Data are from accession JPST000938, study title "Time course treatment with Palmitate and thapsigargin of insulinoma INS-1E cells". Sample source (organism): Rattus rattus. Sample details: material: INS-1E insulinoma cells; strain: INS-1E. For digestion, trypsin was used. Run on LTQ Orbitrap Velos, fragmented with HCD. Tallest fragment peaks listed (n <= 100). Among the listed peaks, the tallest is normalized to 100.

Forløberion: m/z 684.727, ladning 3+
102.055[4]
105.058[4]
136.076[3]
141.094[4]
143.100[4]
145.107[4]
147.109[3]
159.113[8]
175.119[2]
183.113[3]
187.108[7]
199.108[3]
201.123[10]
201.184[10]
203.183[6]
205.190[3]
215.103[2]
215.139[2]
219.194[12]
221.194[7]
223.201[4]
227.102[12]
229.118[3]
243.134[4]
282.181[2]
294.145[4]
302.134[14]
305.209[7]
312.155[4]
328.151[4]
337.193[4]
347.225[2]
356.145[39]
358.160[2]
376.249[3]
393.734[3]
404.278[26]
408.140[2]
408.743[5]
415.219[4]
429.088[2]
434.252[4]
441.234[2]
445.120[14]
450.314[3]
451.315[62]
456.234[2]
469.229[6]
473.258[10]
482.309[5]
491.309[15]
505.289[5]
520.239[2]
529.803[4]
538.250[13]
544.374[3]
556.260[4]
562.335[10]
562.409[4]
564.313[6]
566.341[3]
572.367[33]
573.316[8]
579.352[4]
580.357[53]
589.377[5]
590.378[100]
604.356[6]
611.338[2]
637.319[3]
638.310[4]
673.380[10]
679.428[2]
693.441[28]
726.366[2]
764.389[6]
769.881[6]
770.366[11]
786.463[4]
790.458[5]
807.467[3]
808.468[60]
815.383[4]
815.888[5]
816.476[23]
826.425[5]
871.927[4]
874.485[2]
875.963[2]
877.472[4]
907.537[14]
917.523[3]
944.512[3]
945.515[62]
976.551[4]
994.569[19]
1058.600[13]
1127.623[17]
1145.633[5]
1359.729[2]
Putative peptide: [iTRAQ8plex]-VSVPEEISVDLEK[iTRAQ8plex]
Estimated confidence: 0.99
Other possibilities: none
Mods: an iTRAQ 8-plex tag on the N-terminus and an iTRAQ 8-plex tag on K13 | Explained intensity: 70% | Cleavages seen: 11 of 12 | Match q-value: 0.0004 | Measured neutral mass: 2051.159 Da | Residues the ladder does not order: P4-E5
Annotation: [(102.055, "Imm-E"), (159.113, "SV-CO internal"), (183.113, "IS-H2O internal"), (187.108, "SV internal"), (199.108, "PE-CO internal"), (201.123, "IS internal"), (215.103, "VD internal"), (215.139, "EI-CO internal"), (227.102, "PE internal"), (229.118, "DL internal"), (243.134, "EI internal"), (302.134, "SVD internal"), (305.209, "intact tag"), (347.225, "y3++"), (356.145, "PEE internal"), (358.160, "DLE internal"), (404.278, "b1"), (415.219, "ISVD internal"), (451.315, "y1"), (469.229, "PEEI internal"), (491.309, "b2"), (556.260, "PEEIS internal"), (572.367, "b3-H2O"), (580.357, "y2"), (590.378, "b3"), (693.441, "y3"), (790.458, "y4-H2O"), (808.468, "y4"), (816.476, "b5"), (907.537, "y5"), (917.523, "a6"), (945.515, "b6"), (976.551, "y6-H2O"), (994.569, "y6"), (1058.600, "b7"), (1127.623, "b8-H2O"), (1145.633, "b8"), (1359.729, "b10")]